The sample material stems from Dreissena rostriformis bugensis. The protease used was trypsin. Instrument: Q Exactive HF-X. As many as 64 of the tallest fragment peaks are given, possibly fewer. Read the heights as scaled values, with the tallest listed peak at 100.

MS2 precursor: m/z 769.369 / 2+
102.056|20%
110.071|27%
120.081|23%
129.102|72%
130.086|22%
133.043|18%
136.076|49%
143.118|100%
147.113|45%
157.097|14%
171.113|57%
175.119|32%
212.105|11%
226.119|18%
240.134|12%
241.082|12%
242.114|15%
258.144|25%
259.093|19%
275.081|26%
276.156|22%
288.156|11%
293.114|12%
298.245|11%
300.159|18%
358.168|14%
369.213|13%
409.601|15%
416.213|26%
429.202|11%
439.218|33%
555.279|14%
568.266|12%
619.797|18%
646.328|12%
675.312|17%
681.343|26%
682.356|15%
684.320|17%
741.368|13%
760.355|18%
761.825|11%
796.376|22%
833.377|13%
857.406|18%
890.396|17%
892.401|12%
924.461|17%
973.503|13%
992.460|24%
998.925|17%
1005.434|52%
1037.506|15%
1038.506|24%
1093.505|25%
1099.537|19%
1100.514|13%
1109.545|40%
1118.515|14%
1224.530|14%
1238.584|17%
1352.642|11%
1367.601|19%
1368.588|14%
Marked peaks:
ion	m/z
Imm-E	102.056
y1-H2O	129.102
y1-NH3	130.086
Imm-Y	136.076
a2	143.118
y1	147.113
b2	171.113
internal EE-H2O	241.082
y2-H2O	258.144
internal EE	259.093
y2	276.156
internal EY	293.114
b3	300.159
b4	429.202
y3	439.218
y9(2+)	555.279
y4	568.266
y10(2+)	619.797
y11-H2O(2+)	675.312
y5	681.343
y11(2+)	684.320
precursor-H2O(2+)	760.355
y6	796.376
b8	857.406
y7	924.461
y8	1038.506
b10	1099.537
y9	1109.545
y10	1238.584
Possible peptides:
* GIEEANKDLEYEK	0.99
Calculated monoisotopic mass: 1536.7308 Da
Matched intensity: 57%
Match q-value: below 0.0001
Source protein: PDXDC1-like third domain-containing protein (DPMN_026824, A0A9D4LU50)
Order taken from the database: G1-I2